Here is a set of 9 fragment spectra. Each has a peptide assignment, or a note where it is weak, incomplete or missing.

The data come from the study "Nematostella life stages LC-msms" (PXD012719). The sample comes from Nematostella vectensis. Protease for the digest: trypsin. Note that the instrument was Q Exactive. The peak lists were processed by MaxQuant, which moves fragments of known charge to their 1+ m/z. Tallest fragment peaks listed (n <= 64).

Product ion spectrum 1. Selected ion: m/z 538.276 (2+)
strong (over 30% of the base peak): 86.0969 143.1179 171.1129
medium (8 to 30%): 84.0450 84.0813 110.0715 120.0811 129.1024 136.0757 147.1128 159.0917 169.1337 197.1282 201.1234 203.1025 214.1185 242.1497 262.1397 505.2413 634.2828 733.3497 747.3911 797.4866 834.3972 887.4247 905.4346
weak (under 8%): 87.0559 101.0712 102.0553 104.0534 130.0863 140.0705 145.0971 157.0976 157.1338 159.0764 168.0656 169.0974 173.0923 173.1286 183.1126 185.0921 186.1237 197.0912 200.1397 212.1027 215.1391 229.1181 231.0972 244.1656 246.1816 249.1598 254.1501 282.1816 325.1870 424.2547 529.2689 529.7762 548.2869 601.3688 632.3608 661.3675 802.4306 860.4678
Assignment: GLATVEGWDK
Conf.: 0.99
Molecular formula: C48H74N12O16; Protein's organism: Nematostella vectensis
Fragment matches: immonium E-H2O = 84.0450, immonium K-NH3 = 84.0813, immonium L/I = 86.0969, immonium E = 102.0553, y1-H2O = 129.1024, y1-NH3 = 130.0863, a2 = 143.1179, int AT-CO = 145.0971, y1 = 147.1128, immonium W = 159.0917, b2 = 171.1129, int AT = 173.0923, int TV-CO = 173.1286, int TV-H2O = 183.1126, int TV = 201.1234, int VE = 229.1181, b3 = 242.1497, y2 = 262.1397, b4-H2O = 325.1870, b5-H2O = 424.2547, y4 = 505.2413, p-H2O++ = 529.2689, y5 = 634.2828, y6 = 733.3497, y7 = 834.3972, y8-H2O = 887.4247, y8 = 905.4346

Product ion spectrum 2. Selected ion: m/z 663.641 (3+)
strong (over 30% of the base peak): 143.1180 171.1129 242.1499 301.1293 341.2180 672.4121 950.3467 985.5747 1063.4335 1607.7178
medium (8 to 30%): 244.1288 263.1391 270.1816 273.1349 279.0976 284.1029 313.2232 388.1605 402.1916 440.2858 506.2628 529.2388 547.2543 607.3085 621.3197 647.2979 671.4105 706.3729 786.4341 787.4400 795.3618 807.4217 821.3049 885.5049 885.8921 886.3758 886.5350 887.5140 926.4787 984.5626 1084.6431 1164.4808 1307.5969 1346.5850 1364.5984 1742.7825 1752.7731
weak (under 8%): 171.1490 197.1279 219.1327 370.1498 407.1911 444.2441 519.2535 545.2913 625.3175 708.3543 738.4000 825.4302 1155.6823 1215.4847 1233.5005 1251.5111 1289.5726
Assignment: YHSSSSGDELTSLKDYVT
Conf.: 0.99
Molecular formula: C85H129N21O34
Fragment matches: y2 = 219.1327, int KD = 244.1288, int YV = 263.1391, a2 = 273.1349, int DY = 279.0976, b2 = 301.1293, b3-H2O = 370.1498, b3 = 388.1605, int KDY = 407.1911, int SLKD = 444.2441, int KDYV = 506.2628, y5-H2O = 607.3085, y5 = 625.3175, y6 = 738.4000, b15-H2O++ = 795.3618, y7-H2O = 807.4217, b8 = 821.3049, y7 = 825.4302, b16++ = 885.8921, y8 = 926.4787, b9 = 950.3467, b10 = 1063.4335, b11 = 1164.4808, b12-H2O = 1233.5005, b12 = 1251.5111, b13-H2O = 1346.5850, b13 = 1364.5984, b15 = 1607.7178, b16-H2O = 1752.7731

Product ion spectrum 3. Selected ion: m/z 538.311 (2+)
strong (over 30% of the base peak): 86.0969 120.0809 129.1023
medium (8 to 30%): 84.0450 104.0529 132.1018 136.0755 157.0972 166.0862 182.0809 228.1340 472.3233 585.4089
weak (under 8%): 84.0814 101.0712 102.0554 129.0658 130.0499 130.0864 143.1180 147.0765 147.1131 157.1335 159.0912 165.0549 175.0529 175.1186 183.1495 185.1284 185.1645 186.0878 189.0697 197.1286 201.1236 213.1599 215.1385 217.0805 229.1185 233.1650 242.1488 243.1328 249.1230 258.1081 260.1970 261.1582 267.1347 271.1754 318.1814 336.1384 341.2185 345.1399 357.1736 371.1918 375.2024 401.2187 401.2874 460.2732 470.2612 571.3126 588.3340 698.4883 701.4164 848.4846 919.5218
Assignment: [Carbamyl]-IAFLQAELK
Conf.: 0.85
Close rivals: something unlisted [0.15]
Molecular formula: C50H82N12O14; Protein's organism: Nematostella vectensis
Fragment matches: immonium E-H2O = 84.0450, immonium K-NH3 = 84.0814, immonium L/I = 86.0969, immonium Q = 101.0712, immonium E = 102.0554, immonium F = 120.0809, a1 = 129.1023, y1-NH3 = 130.0864, y1 = 147.1131, b1 = 157.0972, int EL-CO = 215.1385, b2 = 228.1340, int FL-CO = 233.1650, int LQ = 242.1488, int EL = 243.1328, y2 = 260.1970, int FL = 261.1582, b3 = 375.2024, y4 = 460.2732, y5-NH3 = 571.3126, y5 = 588.3340, y6 = 701.4164, y7 = 848.4846, y8 = 919.5218

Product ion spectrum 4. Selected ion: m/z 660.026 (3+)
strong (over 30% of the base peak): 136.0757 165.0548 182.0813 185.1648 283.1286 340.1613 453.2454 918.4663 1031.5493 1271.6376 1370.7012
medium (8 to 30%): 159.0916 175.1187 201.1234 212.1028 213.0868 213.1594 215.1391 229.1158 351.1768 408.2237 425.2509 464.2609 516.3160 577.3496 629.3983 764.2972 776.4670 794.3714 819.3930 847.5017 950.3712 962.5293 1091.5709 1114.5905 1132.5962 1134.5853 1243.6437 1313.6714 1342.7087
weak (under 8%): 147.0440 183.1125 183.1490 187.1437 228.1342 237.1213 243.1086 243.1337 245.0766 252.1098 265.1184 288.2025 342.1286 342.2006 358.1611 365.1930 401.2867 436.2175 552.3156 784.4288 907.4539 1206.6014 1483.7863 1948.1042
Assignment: LVPNQIPDEIINHVITY
Conf.: 0.90
Molecular formula: C91H144N22O27
Fragment matches: immonium Y = 136.0757, y1 = 182.0813, a2 = 185.1648, b2 = 213.1594, y2-H2O = 265.1184, y2 = 283.1286, int PNQ = 340.1613, int PDE = 342.1286, int NHV = 351.1768, int DEI = 358.1611, int INH = 365.1930, int PNQI = 453.2454, int INHV = 464.2609, b5 = 552.3156, y11 = 1313.6714, b13 = 1483.7863

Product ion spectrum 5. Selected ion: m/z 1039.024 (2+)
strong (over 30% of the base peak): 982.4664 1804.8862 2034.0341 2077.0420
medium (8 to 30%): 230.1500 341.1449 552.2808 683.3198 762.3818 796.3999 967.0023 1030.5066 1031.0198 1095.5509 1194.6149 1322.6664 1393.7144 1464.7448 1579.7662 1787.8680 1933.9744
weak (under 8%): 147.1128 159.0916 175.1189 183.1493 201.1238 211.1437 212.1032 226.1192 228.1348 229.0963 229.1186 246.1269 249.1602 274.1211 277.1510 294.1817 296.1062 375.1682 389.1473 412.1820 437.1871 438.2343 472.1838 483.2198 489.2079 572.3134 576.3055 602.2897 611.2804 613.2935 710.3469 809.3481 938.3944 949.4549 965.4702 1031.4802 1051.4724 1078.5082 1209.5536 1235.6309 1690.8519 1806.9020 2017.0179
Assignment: [Carbamyl]-TKPQDAAQVLGELMNGSFK
Conf.: 0.65
Close rivals: TK[Carbamyl]PQDAAQVLGELMNGSFK [0.20]
The peaks do not settle the modification site.
Protein's organism: Nematostella vectensis
Fragment matches under the best match: y1 = 147.1128, int PQ = 226.1192, int QV = 228.1348, y2-NH3 = 277.1510, y2 = 294.1817, int PQD = 341.1449, int PQDA = 412.1820, y4 = 438.2343, y9-NH3++ = 483.2198, y5 = 552.2808, int PQDAAQ = 611.2804, b5 = 613.2935, y6 = 683.3198, y7 = 796.3999, b9-NH3 = 965.4702, y18++ = 967.0023, y9 = 982.4664, p-NH3++ = 1030.5066, y10-NH3 = 1078.5082, y10 = 1095.5509, y11 = 1194.6149, y12 = 1322.6664, y13 = 1393.7144, y14 = 1464.7448, y15 = 1579.7662, y17-NH3 = 1787.8680, y17 = 1804.8862, p = 2077.0420

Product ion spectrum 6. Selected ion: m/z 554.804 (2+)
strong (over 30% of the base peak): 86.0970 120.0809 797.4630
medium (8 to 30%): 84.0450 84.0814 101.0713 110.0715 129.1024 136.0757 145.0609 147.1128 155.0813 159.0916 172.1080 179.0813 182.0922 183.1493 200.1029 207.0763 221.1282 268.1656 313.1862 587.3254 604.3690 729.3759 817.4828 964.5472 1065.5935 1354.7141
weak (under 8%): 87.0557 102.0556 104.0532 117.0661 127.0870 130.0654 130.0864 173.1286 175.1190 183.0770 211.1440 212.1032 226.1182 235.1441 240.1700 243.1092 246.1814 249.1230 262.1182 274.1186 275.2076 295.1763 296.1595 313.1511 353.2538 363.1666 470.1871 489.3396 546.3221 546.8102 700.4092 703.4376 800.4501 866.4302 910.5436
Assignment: [Carbamyl]-TFNVDTIKK
Conf.: 0.75
Close rivals: something unlisted [0.25]
Fragment matches: immonium K-NH3 = 84.0814, immonium L/I = 86.0970, immonium N = 87.0557, a1 = 117.0661, immonium F = 120.0809, y1-H2O = 129.1024, y1-NH3 = 130.0864, b1 = 145.0609, y1 = 147.1128, b2-H2O = 274.1186, y2 = 275.2076, y4 = 489.3396, y5 = 604.3690, y6 = 703.4376, y7-NH3 = 800.4501, y7 = 817.4828, y8 = 964.5472

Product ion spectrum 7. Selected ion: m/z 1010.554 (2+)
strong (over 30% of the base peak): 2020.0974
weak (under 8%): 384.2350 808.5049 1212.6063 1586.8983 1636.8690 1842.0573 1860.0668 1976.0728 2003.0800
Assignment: INRPTLLPPLREGEALAC[Carbamidomethyl]
Conf.: 0.60
Close rivals: something unlisted [0.40]
Fragment matches: b3 = 384.2350, b7 = 808.5049, y11 = 1212.6063, b14 = 1586.8983, y15 = 1636.8690, b17 = 1842.0573, p = 2020.0974

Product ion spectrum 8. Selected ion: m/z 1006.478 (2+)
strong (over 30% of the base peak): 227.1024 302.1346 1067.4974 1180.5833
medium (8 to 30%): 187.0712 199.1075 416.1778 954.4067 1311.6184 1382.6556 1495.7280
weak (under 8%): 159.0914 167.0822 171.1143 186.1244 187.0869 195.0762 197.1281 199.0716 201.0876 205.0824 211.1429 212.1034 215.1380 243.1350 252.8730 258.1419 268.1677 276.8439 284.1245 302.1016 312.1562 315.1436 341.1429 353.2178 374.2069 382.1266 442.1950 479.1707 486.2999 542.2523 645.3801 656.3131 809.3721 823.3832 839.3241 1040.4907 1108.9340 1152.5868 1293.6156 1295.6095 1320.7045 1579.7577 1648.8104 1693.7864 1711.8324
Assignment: EGWLAEHMLIMALTNPEG
Conf.: 0.90
Molecular formula: C89H138N22O27S2; Protein's organism: Nematostella vectensis
Fragment matches: immonium W = 159.0914, b2 = 187.0712, int LT-H2O = 197.1281, int PE-CO = 199.1075, int AE = 201.0876, y2 = 205.0824, int NP = 212.1034, int LT = 215.1380, int PE = 227.1024, y3-H2O = 284.1245, y3 = 302.1346, int NPE = 341.1429, y4 = 416.1778, int TNPE = 442.1950, b11++ = 656.3131, b7 = 823.3832, b8 = 954.4067, b9 = 1067.4974, a10 = 1152.5868, b10 = 1180.5833, b11-H2O = 1293.6156, b11 = 1311.6184, b12 = 1382.6556, b13 = 1495.7280, b15-NH3 = 1693.7864

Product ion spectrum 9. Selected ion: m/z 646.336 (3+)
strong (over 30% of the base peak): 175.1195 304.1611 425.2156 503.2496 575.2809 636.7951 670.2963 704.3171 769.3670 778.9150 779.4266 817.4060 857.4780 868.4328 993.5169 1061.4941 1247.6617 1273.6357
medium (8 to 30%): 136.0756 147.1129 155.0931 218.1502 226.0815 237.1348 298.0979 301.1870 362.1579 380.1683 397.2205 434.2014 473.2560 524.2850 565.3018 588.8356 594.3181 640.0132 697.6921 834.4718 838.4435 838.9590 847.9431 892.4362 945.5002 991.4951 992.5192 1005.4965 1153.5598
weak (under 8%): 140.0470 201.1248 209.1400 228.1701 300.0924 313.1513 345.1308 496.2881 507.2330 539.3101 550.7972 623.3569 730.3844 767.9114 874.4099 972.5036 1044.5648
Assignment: NQHPNTSLVKIEGVDER selected as M+1
Conf.: 0.99
Molecular formula: C81H134N26O29; Protein's organism: Nematostella vectensis
Fragment matches: y1 = 175.1195, b2-NH3 = 226.0815, y2 = 304.1611, int PNT = 313.1513, b3-H2O = 362.1579, b3 = 380.1683, y8++ = 473.2560, y15+++ = 565.3018, y5 = 575.2809, y6 = 704.3171, y13++ = 730.3844, y14++ = 778.9150, y7 = 817.4060, y15-H2O++ = 838.4435, b8-H2O = 874.4099, b8 = 892.4362, y8 = 945.5002, b9 = 991.4951, y9 = 1044.5648